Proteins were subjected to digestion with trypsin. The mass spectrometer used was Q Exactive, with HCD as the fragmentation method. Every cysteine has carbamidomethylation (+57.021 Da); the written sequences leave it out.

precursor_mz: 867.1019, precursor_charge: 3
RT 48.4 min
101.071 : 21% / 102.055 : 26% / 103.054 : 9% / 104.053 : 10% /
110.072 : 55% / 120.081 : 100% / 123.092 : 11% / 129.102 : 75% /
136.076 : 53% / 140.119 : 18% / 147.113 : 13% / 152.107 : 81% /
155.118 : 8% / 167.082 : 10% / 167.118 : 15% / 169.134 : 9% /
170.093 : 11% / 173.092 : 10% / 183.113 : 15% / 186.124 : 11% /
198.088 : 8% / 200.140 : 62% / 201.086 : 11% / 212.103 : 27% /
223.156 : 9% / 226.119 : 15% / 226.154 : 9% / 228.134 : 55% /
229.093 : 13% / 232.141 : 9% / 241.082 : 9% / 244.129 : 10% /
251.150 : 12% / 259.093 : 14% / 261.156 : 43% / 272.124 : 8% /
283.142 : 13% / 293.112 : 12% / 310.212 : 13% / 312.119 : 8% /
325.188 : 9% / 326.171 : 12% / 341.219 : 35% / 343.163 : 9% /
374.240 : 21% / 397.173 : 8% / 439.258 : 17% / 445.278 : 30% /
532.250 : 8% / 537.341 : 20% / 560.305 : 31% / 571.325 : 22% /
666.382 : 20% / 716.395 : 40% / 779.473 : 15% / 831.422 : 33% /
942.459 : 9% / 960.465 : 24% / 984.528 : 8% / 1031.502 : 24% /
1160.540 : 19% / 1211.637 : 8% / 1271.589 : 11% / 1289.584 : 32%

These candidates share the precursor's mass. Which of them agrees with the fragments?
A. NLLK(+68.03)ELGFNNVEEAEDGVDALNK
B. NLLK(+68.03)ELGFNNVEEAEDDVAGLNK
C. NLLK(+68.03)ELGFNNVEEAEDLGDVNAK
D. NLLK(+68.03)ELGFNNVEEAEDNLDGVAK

A: NLLK(+68.03)ELGFNNVEEAEDGVDALNK.

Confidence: 0.99
Annotation: 102.055 [imm. E], 120.081 [imm. F], 129.102 [y1-H2O], 147.113 [y1], 173.092 [int EA-CO], 200.140 [a2], 201.086 [int EA], 228.134 [b2], 229.093 [int NN], 241.082 [int EE-H2O], 244.129 [y2-NH3], 259.093 [int EE], 261.156 [y2], 272.124 [int DGV], 310.212 [int LK(+68.03)], 326.171 [int K(+68.03)E], 341.219 [b3], 343.163 [int NVE], 374.240 [y3], 439.258 [int LK(+68.03)E], 445.278 [y4], 537.341 [b4], 560.305 [y5], 666.382 [b5], 716.395 [y7], 779.473 [b6], 831.422 [y8], 942.459 [b16++], 960.465 [y9], 1031.502 [y10], 1160.540 [y11], 1211.637 [b10], 1289.584 [y12]